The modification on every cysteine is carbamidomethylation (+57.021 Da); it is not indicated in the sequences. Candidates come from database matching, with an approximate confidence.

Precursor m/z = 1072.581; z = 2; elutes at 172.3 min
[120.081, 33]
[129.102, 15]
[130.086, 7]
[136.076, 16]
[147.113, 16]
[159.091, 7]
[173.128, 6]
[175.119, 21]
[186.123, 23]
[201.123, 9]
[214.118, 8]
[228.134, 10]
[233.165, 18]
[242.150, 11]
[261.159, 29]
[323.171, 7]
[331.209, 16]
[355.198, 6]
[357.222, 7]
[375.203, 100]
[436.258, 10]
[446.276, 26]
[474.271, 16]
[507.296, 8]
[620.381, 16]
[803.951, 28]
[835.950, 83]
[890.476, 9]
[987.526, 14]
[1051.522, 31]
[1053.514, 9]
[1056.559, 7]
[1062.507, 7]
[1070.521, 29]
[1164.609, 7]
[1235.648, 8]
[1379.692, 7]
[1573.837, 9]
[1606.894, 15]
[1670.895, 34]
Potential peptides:
1. FINVPPQIALPM[+15.9949]YQQLQK, 90%
Modifications: oxidation on M12; Monoisotopic mass: 2143.1500 Da; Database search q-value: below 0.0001; Residues the ladder does not order: F1-I2, P6-I8, P11-Q17
Ions assigned:
375.203  b3
835.950  y14^2
1670.895  y14
120.081  Imm-F
1051.522  y8
261.159  b2
803.951  y14-64^2
446.276  a4
186.123  int NV-28
233.165  a2
474.271  b4
136.076  Imm-Y
147.113  y1
620.381  int PPQIAL
1606.894  y14-64
129.102  y1-18
987.526  y8-64
242.150  int QI
228.134  int IN
436.258  int PPQI
890.476  y7-64
1573.837  y13
1235.648  y10
214.118  int NV
507.296  int PPQIA
1164.609  y9
323.171  int PPQ
130.086  y1-17

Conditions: The specimen is from Homo sapiens. The sample: strain: SUM159; material: cancer cells; resistance: MZ1-resistant; extract: total proteome. The sample was digested using trypsin. The data were collected using HCD fragmentation.